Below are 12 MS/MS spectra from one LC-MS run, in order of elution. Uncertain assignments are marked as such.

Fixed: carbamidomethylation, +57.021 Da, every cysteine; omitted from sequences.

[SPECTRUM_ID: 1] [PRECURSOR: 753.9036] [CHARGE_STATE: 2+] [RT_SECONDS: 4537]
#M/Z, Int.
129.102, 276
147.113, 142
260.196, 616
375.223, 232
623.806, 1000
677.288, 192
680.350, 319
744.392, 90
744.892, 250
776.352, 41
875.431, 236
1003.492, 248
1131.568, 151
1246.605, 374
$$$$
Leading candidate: RFEEDVVQKDIK with an M+1 precursor
Posterior probability: 0.55
Other contenders: RFDEEVVQKDIK with an M+1 precursor [0.40]
What each peak is, taking the likeliest candidate: 623.806 is b10++ | 260.196 is y2 | 1246.605 is b10 | 680.350 is b11++ | 129.102 is y1-H2O | 744.892 is precursor-NH3++ | 1003.492 is b8 | 875.431 is b7 | 375.223 is y3 | 677.288 is b5 | 1131.568 is b9 | 147.113 is y1 | 744.392 is precursor-H2O++ | 776.352 is b6

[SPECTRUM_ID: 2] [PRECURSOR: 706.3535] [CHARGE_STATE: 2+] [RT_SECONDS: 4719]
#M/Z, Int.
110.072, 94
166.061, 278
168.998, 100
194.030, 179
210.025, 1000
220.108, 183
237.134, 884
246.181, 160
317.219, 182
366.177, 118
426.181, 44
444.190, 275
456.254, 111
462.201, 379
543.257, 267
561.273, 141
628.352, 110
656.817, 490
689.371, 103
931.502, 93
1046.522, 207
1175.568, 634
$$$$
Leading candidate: VHEN[+0.9840]SFLQPSPR
Posterior probability: 0.85
Mods: deamidation on N4
Precursor error: +2.3 ppm
Order not fixed by the main ion series: S5-Q8, P9-R12
What each peak is: 237.134 is b2 | 1175.568 is y10 | 656.817 is y11++ | 1046.522 is y9 | 366.177 is b3 | 456.254 is y4 | 110.072 is Imm-H | 931.502 is y8

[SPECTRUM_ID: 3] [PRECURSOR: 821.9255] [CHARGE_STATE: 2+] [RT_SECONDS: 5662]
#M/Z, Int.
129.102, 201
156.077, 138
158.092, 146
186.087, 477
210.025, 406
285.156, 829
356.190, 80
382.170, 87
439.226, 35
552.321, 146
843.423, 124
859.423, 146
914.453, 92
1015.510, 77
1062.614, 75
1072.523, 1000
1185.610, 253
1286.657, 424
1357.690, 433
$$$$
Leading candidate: NAVATLGTATSEEHLK with an M+1 precursor
Posterior probability: 0.99
Mods: none
Order not fixed by the main ion series: N1-A2, T10-K16
What each peak is: 1072.523 is y10 | 285.156 is b3 | 186.087 is b2 | 1357.690 is y13 | 1286.657 is y12 | 1185.610 is y11 | 129.102 is y1-H2O | 158.092 is a2 | 552.321 is b6-H2O | 843.423 is y7 | 914.453 is y8 | 356.190 is b4 | 1015.510 is y9 | 439.226 is b5-H2O

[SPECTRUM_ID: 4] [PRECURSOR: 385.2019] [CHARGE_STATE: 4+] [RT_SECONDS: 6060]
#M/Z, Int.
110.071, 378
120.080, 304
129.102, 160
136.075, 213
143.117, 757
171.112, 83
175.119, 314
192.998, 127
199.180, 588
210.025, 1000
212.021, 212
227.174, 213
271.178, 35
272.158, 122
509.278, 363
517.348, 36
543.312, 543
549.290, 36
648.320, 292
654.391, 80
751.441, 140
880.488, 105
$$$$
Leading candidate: AGLDYHEYATLKR with an M+1 precursor
Posterior probability: 0.99
Mods: none
Order not fixed by the main ion series: A1-L3, D4-Y5, Y8-A9, T10-K12
What each peak is: 110.071 is Imm-H | 509.278 is y8++ | 175.119 is y1 | 648.320 is y10++ | 136.075 is Imm-Y | 751.441 is y6 | 880.488 is y7 | 517.348 is y4

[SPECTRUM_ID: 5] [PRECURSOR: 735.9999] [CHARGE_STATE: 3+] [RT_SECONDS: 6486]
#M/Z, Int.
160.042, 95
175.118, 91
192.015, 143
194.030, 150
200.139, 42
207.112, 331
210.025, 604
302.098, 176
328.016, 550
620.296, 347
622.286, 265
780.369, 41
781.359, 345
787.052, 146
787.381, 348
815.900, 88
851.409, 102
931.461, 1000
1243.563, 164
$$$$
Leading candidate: ADDAMAAAQKAQQTADEANER with an M+1 precursor
Posterior probability: 0.90
Mods: none
Order not fixed by the main ion series: A1-D3, A4-M5, A8-E20
What each peak is: 302.098 is b3 | 851.409 is y16++ | 175.118 is y1 | 815.900 is y15++ | 780.369 is y14++

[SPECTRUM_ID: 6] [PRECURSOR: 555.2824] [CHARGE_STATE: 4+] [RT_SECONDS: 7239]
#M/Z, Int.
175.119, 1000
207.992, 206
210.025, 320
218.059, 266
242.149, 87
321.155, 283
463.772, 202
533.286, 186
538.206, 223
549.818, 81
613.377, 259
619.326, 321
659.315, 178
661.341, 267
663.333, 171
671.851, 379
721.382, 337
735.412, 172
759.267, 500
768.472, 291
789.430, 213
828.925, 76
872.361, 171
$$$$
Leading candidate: LQGCTSQVEDWTRPLGGRR with an M+2 precursor
Posterior probability: 0.90
Mods: only the fixed ones
Order not fixed by the main ion series: L1-Q2, G3-T5, S6-Q7, E9-D10, W11-R18
What each peak is: 175.119 is y1 | 671.851 is y11++ | 721.382 is y12++ | 663.333 is y11-NH3++ | 242.149 is b2 | 549.818 is y9++ | 828.925 is y14++

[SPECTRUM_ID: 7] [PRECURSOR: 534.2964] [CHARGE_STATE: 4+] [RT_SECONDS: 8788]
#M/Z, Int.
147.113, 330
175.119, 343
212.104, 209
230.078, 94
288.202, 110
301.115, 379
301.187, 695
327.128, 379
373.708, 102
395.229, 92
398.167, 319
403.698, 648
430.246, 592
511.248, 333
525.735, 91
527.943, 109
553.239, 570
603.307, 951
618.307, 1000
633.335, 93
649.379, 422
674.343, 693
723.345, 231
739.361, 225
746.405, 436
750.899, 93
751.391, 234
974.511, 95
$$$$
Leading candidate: HSVNDVALPNRQLGAFLPGK with an M+1 precursor
Posterior probability: 0.85
Mods: none
Order not fixed by the main ion series: H1-D5, V6-A7, P9-G14, A15-L17, P18-G19
What each peak is: 301.187 is y3 | 553.239 is b5 | 649.379 is y12++ | 147.113 is y1 | 751.391 is b14++ | 723.345 is b7

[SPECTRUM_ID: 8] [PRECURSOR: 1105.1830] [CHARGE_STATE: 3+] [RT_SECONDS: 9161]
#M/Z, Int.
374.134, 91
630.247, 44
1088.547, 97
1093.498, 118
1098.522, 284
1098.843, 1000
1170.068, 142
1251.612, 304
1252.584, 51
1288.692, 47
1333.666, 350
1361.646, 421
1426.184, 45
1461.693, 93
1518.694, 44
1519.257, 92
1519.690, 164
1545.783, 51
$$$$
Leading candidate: QFDAQGYYYSAEQSKPDHLVFLRDHPAE with an M+2 precursor
Posterior probability: 0.45
Other contenders: Q[+0.9840]FDAQGYYYSAEQSKPDHLVFLRDHPAE with an M+1 precursor [0.10]; QFDAQ[+0.9840]GYYYSAEQSKPDHLVFLRDHPAE with an M+1 precursor [0.05]
What each peak is, taking the likeliest candidate: 1098.843 is precursor-NH3+++ | 1361.646 is y23++ | 1251.612 is y21++ | 1098.522 is precursor-H2O+++ | 1170.068 is y20++ | 1088.547 is y19++ | 374.134 is b3-NH3 | 1545.783 is y13 | 630.247 is b6-NH3 | 1518.694 is y26++

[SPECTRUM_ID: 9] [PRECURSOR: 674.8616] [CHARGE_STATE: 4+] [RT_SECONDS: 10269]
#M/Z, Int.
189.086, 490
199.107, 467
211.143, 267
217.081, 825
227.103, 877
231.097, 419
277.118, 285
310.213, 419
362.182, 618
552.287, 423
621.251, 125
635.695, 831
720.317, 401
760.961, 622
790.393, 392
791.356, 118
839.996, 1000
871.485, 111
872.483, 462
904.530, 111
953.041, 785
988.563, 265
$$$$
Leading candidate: SEFEAGVAPESAATLRPDLAKPIVVGA with an M+1 precursor
Posterior probability: 0.90
Mods: none
Order not fixed by the main ion series: S1-E2, F3-G6, P9-E10, S11-A12, A13-A27
What each peak is: 839.996 is y17++ | 227.103 is PE internal | 635.695 is y19+++ | 217.081 is b2 | 953.041 is y19++ | 760.961 is y15++ | 189.086 is a2 | 199.107 is PE-CO internal | 310.213 is PIV internal | 720.317 is b7 | 277.118 is EF internal | 211.143 is PI internal | 988.563 is y20++ | 621.251 is b6 | 791.356 is b8

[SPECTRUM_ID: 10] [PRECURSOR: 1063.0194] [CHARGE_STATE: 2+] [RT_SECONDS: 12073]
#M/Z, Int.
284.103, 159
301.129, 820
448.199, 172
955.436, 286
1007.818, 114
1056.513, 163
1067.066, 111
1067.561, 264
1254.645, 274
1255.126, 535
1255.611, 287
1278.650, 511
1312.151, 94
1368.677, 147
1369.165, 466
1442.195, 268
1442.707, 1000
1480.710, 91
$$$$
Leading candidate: LAEQTTSDPLIAQMFTDSR with an M+1 precursor
Posterior probability: 0.85
Mods: none
Order not fixed by the main ion series: L1-T6, S7-D8, P9-L10, A12-Q13, M14-R19
What each peak is: 1278.650 is y11 | 955.436 is y8 | 1056.513 is b10 | 1368.677 is b13 | 1480.710 is y13

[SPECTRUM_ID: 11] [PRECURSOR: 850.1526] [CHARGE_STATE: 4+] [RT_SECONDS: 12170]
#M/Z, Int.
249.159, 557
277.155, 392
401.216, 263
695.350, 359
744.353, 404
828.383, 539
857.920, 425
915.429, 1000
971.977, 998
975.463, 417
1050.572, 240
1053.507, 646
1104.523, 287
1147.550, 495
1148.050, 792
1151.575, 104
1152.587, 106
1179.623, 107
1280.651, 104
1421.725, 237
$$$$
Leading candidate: ERAELGDGFQSTYIDNLEVQLDGVDDRADR with an M+1 precursor
Posterior probability: 0.85
Mods: none
Order not fixed by the main ion series: E1-G8, S11-T12, N16-L17, E18-R30
What each peak is: 915.429 is y16++ | 971.977 is y17++ | 1148.050 is y20++ 13C | 1053.507 is y18++ | 249.159 is YI-CO internal | 828.383 is b8 | 1147.550 is y20++ | 857.920 is y15++ | 975.463 is b9 | 744.353 is y13++ | 277.155 is YI internal

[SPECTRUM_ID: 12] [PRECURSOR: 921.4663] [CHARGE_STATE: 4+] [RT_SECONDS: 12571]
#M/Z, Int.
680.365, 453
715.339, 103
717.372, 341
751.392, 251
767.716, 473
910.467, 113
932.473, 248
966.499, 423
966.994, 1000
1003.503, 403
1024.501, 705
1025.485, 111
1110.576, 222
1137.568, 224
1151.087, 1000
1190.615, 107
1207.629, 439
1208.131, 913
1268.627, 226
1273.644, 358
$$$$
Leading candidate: GMRPLAVLPDNITTDHLSPSN[+0.9840]AIMLDSAAGEYLAK
Posterior probability: 0.20
Other contenders: GMRPLAVLPDN[+0.9840]ITTDHLSPSNAIMLDSAAGEYLAK [0.20]; GMRPLAVLPDNITTDHLSPSNAIMLDSAAGEYLAK with an M+1 precursor [0.05]
What each peak is, taking the likeliest candidate: 1208.131 is b23++ | 1024.501 is y10 | 680.365 is y6 | 966.499 is b18++ | 1273.644 is b24++ | 751.392 is y7 | 1268.627 is y12 | 1137.568 is y11

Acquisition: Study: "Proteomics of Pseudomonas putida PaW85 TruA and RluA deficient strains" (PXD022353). The sample was sourced from Pseudomonas putida KT2440. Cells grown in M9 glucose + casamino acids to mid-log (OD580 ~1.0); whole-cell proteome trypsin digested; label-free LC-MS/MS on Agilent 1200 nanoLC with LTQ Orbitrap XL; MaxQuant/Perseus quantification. Experimental condition: strain: PaW85 (KT2440 isogenic); material: whole cells; genotype: truA deletion; medium: M9 glucose + casamino acids; time: mid-log phase. Cleaved with trypsin. Acquired on LTQ Orbitrap XL.